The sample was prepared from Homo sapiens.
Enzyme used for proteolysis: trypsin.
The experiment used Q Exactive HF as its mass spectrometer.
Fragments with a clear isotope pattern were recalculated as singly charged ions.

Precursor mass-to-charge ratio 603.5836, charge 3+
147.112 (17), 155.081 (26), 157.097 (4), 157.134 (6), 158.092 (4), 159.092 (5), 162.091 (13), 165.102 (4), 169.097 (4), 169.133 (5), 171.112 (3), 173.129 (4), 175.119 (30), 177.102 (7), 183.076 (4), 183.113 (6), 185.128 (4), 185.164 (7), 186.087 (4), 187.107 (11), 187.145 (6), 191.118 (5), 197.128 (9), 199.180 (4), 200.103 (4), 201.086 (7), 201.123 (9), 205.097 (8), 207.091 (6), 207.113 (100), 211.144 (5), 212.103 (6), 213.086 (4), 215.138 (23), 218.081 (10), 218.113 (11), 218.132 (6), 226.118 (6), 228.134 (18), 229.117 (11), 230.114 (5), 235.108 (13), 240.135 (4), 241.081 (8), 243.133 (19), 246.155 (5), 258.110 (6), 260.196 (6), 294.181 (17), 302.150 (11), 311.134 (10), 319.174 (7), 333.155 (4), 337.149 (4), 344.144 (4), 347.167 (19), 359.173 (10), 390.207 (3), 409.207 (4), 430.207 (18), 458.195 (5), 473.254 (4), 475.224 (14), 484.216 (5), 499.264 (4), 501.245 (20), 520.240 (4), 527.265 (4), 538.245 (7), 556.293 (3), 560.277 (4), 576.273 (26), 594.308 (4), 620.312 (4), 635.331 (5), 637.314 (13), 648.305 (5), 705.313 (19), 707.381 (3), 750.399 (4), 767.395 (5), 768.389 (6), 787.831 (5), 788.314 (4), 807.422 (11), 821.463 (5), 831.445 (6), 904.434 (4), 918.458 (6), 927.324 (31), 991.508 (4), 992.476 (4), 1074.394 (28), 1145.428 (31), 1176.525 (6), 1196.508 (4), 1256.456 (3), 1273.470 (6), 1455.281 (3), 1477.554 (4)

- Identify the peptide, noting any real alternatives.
  SFPGFQAFC(+119.00)ETQGDR [strong]

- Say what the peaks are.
  m/z 175.119: y1 +R
m/z 347.167: y3 +GD
m/z 475.224: y4 +Q
m/z 576.273: y5 +T
m/z 705.313: y6 +E
m/z 927.324: y7 +C(+119.00)
m/z 1074.394: y8 +F
m/z 1145.428: y9 +A
m/z 1273.470: y10 +Q
m/z 1477.554: y12 +GF
m/z 787.831: y13²⁺ +P
m/z 235.108: b2 +SF
m/z 158.092: y1-NH3
m/z 458.195: y4-NH3
m/z 1256.456: y10-NH3
m/z 207.113: a2
m/z 302.150: int FPG
m/z 333.155: int GFQ
m/z 430.207: int PGFQ
m/z 501.245: int PGFQA

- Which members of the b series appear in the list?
  b2.

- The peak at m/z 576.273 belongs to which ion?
  m/z 576.273 corresponds to y5, i.e. the last 5 residues (TQGDR), charge 1+.

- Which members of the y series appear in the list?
  y1, y3, y4, y5, y6, y7, y8, y9, y10, y12 and y13.